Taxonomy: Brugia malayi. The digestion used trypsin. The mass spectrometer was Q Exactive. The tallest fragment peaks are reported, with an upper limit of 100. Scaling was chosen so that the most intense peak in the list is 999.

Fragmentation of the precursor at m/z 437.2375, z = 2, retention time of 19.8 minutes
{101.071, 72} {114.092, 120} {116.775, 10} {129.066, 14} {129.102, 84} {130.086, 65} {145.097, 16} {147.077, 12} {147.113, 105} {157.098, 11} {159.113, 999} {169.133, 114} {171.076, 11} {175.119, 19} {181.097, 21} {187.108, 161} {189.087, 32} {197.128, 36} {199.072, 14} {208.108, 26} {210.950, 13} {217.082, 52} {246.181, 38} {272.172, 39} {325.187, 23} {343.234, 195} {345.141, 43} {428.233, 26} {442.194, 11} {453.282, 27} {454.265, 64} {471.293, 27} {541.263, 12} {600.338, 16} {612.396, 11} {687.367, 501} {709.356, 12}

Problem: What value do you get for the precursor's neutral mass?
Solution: First m/z − 1.00728, then × 2: 872.460 Da.

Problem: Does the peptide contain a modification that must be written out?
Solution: No modification to report.

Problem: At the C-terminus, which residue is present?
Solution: Lysine (K).

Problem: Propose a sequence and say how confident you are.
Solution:
- SVSEQPVK [high]

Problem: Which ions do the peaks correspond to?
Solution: {"immonium Q": 101.071, "y_1-H2O": 129.102, "y_1-NH3": 130.086, "y_1": 147.113, "a_2": 159.113, "int(PV-CO)": 169.133, "b_2": 187.108, "int(SE-CO)": 189.087, "int(PV)": 197.128, "int(SE-H2O)": 199.072, "int(SE)": 217.082, "y_2": 246.181, "int(QPV)": 325.187, "y_3": 343.234, "int(SEQ)": 345.141, "prec-H2O^2+": 428.233, "int(SEQP)": 442.194, "y_4-H2O": 453.282, "y_4-NH3": 454.265, "y_4": 471.293, "y_5": 600.338, "y_6": 687.367, "b_7-H2O": 709.356}

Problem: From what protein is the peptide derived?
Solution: Ubiquitin carboxyl-terminal hydrolase (Bma-usp-5, A0A4E9FFI6), residues 491 to 498.